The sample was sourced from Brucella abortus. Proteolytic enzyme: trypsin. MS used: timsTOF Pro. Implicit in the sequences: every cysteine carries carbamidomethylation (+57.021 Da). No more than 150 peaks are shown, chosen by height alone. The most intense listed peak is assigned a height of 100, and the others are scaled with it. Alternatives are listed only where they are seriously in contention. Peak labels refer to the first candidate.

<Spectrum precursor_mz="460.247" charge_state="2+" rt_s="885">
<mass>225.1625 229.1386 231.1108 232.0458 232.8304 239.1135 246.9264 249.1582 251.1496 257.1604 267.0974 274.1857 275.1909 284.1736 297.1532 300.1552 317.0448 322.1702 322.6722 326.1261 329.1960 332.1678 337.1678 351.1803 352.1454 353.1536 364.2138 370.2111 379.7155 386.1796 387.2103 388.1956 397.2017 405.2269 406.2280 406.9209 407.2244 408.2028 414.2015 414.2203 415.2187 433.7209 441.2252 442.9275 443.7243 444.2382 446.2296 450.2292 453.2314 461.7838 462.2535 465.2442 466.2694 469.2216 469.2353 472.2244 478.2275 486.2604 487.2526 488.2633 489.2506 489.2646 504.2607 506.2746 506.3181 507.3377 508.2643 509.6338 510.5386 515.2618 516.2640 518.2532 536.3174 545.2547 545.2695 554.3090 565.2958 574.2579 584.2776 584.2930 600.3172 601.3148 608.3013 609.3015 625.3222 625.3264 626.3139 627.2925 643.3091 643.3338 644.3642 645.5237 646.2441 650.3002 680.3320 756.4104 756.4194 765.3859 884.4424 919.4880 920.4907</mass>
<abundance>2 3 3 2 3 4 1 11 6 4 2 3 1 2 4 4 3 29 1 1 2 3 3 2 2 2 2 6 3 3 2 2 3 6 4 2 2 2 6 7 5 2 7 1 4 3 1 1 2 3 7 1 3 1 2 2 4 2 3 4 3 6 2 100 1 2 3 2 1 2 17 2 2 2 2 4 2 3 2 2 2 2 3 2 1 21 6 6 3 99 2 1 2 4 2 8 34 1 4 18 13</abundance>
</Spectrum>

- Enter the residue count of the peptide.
  7 amino acid residues.

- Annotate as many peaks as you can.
  506.27 y4, 643.33 y5, 756.42 y6, 322.17 y5 2+, 249.16 a2, 405.23 y3, 626.31 y5-NH3, 251.15 int LH, 257.16 y2-NH3, 488.26 y4-H2O, 239.11 int HT, 489.25 y4-NH3, 274.19 y2, 515.26 b4, 388.20 y3-NH3, 625.32 y5-H2O, 322.67 y5 2+ isotope, 469.22 int HTMV, 275.19 y2 isotope

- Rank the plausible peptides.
  #1 YLHTMVR	firm

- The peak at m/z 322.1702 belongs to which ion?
  That peak, m/z 322.1702, is y5 2+: the last 5 residues (HTMVR), charge 2+.

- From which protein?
  Aldoketomutase (gloA, Q57CM6), residues 3 to 9.

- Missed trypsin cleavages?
  Missed sites: 0.

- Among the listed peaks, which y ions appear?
  y2, y3, y4, y5 and y6.